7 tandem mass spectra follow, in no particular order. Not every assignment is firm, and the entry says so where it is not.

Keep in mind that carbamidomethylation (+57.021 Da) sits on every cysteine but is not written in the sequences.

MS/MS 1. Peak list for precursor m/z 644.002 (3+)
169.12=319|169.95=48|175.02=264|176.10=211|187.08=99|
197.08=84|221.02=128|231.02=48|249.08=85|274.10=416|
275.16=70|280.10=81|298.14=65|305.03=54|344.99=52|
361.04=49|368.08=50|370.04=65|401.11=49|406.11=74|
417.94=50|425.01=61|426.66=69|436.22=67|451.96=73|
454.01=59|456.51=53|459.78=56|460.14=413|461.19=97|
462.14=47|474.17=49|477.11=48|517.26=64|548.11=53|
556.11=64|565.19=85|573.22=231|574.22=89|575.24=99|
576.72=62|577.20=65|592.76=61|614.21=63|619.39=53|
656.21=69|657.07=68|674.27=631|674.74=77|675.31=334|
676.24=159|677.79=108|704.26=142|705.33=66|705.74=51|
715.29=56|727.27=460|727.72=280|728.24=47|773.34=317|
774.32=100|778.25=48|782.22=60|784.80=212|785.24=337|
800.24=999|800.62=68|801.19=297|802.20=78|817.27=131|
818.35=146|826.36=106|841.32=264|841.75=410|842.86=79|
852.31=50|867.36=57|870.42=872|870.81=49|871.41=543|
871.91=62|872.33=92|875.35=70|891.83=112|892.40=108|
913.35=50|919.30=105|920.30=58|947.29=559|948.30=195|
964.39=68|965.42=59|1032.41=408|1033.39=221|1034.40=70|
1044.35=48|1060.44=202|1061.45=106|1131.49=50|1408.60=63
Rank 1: FTIDVSDFIPVTLGEVR and a sodium ion in place of a proton (+21.982 Da), position not fixed by the fragments - 90%
Measured neutral mass: 1928.984 Da
Assignments: 800.24 -> b7 | 870.42 -> y8 | 674.27 -> y6 | 947.29 -> b8 | 727.27 -> y13++ | 274.10 -> y2 | 460.14 -> y4 | 841.75 -> y15++ | 785.24 -> y14++ | 773.34 -> y7 | 175.02 -> y1 | 573.22 -> y5 | 1060.44 -> b9 | 948.30 -> b8 isotope | 221.02 -> a2 | 891.83 -> y16++ | 677.79 -> y12++ | 1061.45 -> b9 isotope | 774.32 -> y7 isotope | 461.19 -> y4 isotope | 574.22 -> y5 isotope | 249.08 -> b2 | 782.22 -> b7-H2O | 474.17 -> b8++ | 477.11 -> b4

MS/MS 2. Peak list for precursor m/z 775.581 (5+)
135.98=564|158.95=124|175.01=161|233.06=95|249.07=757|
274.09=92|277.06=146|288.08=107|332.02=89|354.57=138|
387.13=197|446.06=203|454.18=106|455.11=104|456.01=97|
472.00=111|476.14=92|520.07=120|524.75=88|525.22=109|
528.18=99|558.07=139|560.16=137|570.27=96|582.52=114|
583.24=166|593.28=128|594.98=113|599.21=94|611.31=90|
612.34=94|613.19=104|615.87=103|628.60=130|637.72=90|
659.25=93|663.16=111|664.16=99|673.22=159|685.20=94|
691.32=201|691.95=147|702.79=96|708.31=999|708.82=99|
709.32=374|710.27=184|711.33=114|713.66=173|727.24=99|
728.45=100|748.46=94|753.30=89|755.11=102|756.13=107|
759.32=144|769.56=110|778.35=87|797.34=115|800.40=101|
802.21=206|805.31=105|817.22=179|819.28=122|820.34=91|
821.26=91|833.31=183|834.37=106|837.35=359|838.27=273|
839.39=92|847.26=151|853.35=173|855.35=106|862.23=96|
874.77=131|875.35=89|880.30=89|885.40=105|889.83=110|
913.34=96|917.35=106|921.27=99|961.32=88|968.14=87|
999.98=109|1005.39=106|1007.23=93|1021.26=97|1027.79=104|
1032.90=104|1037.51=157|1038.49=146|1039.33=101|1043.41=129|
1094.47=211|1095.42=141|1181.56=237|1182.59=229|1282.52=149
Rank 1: YIEGEAILLHLSHYGICASSGSACTSGSLEPSHVLR isolated at M+2 - 99%
Mods: only the fixed ones
Monoisotopic mass: 3870.8669 Da
Intensity explained: 33%
Backbone bonds with an ion: 13 of 35
Measured neutral mass: 3872.869 Da (M+2 peak)
Assignments: 708.31 -> y6 | 249.07 -> a2 | 135.98 -> imm Y | 837.35 -> y7 | 1181.56 -> y11 | 1094.47 -> y10 | 691.32 -> y6-NH3 | 387.13 -> y3 | 175.01 -> y1 | 1037.51 -> y9 | 1282.52 -> y12 | 277.06 -> b2 | 1095.42 -> y10 isotope | 593.28 -> y5-H2O | 663.16 -> b6 | 288.08 -> y2 | 570.27 -> b10++ | 611.31 -> y5

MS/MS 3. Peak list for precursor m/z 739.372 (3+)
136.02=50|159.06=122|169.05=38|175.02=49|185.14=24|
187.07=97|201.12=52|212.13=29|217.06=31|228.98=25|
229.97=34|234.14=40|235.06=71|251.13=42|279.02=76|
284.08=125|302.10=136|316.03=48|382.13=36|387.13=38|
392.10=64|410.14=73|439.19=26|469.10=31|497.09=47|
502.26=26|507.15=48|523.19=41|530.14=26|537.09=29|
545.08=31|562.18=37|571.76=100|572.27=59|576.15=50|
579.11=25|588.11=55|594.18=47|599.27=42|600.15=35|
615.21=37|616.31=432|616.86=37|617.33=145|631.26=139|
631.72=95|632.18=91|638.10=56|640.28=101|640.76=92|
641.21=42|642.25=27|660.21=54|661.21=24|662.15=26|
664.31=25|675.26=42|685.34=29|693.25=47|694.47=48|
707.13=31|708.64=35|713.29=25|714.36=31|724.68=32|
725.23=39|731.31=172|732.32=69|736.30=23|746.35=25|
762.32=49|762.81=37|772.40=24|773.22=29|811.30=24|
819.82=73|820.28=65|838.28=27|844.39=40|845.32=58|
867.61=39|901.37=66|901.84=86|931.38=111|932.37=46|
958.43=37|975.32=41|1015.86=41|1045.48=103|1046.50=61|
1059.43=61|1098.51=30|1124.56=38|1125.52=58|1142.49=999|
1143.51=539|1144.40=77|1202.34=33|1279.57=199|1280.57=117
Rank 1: VSDLYDMIHPNSLN[+0.9840]NLTIR - 65% or VSDLYDMIHPNSLNN[+0.9840]LTIR - 35%
Measured neutral mass: 2215.094 Da
Assignments for the leading candidate: 1142.49 -> y10 | 1143.51 -> y10 isotope | 616.31 -> y5 | 1279.57 -> y11 | 731.31 -> y6 | 631.26 -> y11-H2O++ | 302.10 -> b3 | 284.08 -> b3-H2O | 159.06 -> a2 | 1280.57 -> y11 isotope | 931.38 -> y8 | 1045.48 -> y9 | 640.28 -> y11++ | 571.76 -> y10++ | 187.07 -> b2 | 901.84 -> y15++ | 819.82 -> y14++ | 732.32 -> y6 isotope | 1046.50 -> y9 isotope | 136.02 -> imm Y | 175.02 -> y1 | 762.32 -> y13++ | 693.25 -> b6 | 932.37 -> y8 isotope | 599.27 -> y5-NH3 | 675.26 -> b6-H2O | 523.19 -> y9++ | 844.39 -> y7 | 169.05 -> b2-H2O | 502.26 -> y4 | 713.29 -> y6-H2O

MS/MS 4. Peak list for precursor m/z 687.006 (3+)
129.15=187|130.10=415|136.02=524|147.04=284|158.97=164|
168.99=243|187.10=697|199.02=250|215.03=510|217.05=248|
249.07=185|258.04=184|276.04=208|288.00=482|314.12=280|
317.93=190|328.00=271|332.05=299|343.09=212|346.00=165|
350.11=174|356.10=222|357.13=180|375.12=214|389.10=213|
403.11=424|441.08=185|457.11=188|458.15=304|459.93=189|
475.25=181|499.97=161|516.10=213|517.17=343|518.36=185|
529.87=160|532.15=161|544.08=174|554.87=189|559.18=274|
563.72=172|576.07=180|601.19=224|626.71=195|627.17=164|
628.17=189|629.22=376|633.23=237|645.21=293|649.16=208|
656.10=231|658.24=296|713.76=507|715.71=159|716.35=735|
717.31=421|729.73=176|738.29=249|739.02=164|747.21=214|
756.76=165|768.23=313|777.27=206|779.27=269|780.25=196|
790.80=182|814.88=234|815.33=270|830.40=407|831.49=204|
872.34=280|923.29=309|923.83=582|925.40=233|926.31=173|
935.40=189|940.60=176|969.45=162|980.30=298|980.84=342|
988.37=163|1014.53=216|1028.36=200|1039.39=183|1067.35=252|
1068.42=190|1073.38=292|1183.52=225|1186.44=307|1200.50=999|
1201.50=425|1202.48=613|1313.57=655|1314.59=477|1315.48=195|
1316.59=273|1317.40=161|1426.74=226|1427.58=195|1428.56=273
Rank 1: VDTDAMLIGEYIAQQLEK plus a sodium ion in place of a proton (+21.982 Da), site not determined - 90%
Measured neutral mass: 2057.996 Da
Assignments: 1200.50 -> y10 | 716.35 -> y6 | 187.10 -> a2 | 1313.57 -> y11 | 136.02 -> imm Y | 215.03 -> b2 | 713.76 -> y12++ | 288.00 -> a3 | 1314.59 -> y11 isotope | 1201.50 -> y10 isotope | 403.11 -> a4 | 717.31 -> y6 isotope | 517.17 -> y4 | 980.84 -> y17++ | 923.29 -> y16++ | 645.21 -> y5 | 147.04 -> y1 | 872.34 -> y15++ | 815.33 -> y14++ | 779.27 -> y13++ | 1067.35 -> b10 | 633.23 -> b6 | 1426.74 -> y12 | 1183.52 -> y10-NH3 | 601.19 -> y10++ | 389.10 -> y3 | 276.04 -> y2 | 1427.58 -> y12 isotope | 1068.42 -> b10 isotope | 258.04 -> y2-H2O

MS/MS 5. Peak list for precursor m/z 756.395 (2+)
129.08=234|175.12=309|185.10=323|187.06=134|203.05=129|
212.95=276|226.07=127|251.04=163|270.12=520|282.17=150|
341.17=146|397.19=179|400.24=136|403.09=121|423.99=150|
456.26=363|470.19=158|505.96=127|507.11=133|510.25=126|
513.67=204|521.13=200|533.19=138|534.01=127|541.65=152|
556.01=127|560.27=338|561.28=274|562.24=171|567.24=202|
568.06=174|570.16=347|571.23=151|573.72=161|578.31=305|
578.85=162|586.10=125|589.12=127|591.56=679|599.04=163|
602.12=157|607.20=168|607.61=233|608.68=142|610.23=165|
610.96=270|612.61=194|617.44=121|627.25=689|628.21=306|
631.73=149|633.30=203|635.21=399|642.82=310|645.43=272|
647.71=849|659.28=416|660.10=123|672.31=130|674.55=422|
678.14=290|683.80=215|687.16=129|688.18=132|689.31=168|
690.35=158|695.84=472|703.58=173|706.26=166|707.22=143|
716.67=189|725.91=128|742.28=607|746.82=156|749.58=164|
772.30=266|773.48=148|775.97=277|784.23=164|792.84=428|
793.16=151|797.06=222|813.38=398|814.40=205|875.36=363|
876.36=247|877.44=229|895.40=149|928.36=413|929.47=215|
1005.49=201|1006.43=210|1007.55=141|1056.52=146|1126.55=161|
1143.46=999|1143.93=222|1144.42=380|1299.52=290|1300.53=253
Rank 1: IVGVSQDAN[+0.9840]GNPALR - 90% or IVGVSQDANGN[+0.9840]PALR - 5%
Mods: deamidation on N9
Monoisotopic mass: 1510.7740 Da
Intensity explained: 30%
Backbone bonds with an ion: 9 of 14
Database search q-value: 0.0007
Measured neutral mass: 1510.775 Da
Assignments for the leading candidate: 1143.46 -> y11 | 627.25 -> y6 | 742.28 -> y7 | 270.12 -> b3 | 928.36 -> y9 | 813.38 -> y8 | 456.26 -> y4 or b5 | 570.16 -> y5 | 185.10 -> a2 | 175.12 -> y1 | 628.21 -> y6 isotope | 1299.52 -> y13 | 212.95 -> b2 | 1300.53 -> y13 isotope | 929.47 -> y9 isotope | 814.40 -> y8 isotope | 567.24 -> b6-NH3 | 610.23 -> y6-NH3 | 571.23 -> y5 isotope | 341.17 -> a4 or y3-H2O | 1056.52 -> y10 or b11

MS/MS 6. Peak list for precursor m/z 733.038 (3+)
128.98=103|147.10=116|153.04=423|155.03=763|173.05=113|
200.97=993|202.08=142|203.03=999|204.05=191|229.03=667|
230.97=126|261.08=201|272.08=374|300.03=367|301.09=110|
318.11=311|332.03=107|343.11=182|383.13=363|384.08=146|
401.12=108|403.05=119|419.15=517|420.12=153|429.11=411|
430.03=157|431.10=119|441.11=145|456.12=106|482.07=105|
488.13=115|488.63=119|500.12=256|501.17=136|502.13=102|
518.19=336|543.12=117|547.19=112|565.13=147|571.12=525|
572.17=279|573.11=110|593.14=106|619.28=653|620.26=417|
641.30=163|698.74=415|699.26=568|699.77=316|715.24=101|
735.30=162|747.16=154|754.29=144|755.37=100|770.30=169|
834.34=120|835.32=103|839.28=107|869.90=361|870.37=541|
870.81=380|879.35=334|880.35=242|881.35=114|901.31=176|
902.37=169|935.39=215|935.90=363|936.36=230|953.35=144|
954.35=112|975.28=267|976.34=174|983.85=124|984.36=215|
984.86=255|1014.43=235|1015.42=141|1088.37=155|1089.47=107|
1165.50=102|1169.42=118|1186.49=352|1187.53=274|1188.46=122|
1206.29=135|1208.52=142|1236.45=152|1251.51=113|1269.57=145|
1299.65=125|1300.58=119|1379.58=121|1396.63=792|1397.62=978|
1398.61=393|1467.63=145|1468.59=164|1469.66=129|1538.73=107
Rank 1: unknown
Measured neutral mass: 2196.092 Da

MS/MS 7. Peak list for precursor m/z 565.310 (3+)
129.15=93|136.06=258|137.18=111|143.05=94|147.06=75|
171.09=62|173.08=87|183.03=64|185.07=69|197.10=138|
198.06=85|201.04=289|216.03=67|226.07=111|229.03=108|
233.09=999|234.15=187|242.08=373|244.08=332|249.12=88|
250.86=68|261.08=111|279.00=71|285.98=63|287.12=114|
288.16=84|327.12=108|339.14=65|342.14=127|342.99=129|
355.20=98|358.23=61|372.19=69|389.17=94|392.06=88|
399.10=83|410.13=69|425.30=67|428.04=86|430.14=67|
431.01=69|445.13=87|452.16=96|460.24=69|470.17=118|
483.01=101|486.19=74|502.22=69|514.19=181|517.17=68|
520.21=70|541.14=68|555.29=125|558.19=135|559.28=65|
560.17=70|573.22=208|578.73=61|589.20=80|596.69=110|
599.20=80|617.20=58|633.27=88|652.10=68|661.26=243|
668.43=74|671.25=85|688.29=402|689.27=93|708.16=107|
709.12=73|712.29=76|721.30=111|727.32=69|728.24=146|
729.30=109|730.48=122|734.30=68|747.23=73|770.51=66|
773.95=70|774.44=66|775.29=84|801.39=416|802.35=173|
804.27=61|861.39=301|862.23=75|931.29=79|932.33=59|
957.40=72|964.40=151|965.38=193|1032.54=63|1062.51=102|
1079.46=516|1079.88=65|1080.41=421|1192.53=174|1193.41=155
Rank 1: FIAGLLDYLN[+0.9840]NSKPK - 98%
Mods: deamidation on N10
Monoisotopic mass: 1692.9087 Da
Intensity explained: 41%
Backbone bonds with an ion: 12 of 14
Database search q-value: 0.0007
Measured neutral mass: 1692.908 Da
Assignments: 233.09 -> a2 | 1079.46 -> y9 | 801.39 -> y7 | 688.29 -> y6 | 244.08 -> y2 | 136.06 -> imm Y | 573.22 -> y5 | 1192.53 -> y10 | 802.35 -> y7 isotope | 1193.41 -> y10 isotope | 964.40 -> y8 | 555.29 -> y5-H2O | 730.48 -> b7 | 287.12 -> y5++ | 226.07 -> y2-H2O | 261.08 -> b2 | 596.69 -> y10++ | 483.01 -> y8++ | 355.20 -> y3-NH3 | 389.17 -> b4 | 689.27 -> y6 isotope | 671.25 -> y6-NH3 | 712.29 -> b7-H2O | 147.06 -> y1 | 773.95 -> y14++ | 372.19 -> y3 | 502.22 -> b5

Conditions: This sample is of Trichodesmium erythraeum IMS101 origin. Conditions of this sample: strain: IMS101. Digested with trypsin. Instrument | Orbitrap Fusion. MS2 resolution: low (0.5 m/z tolerance).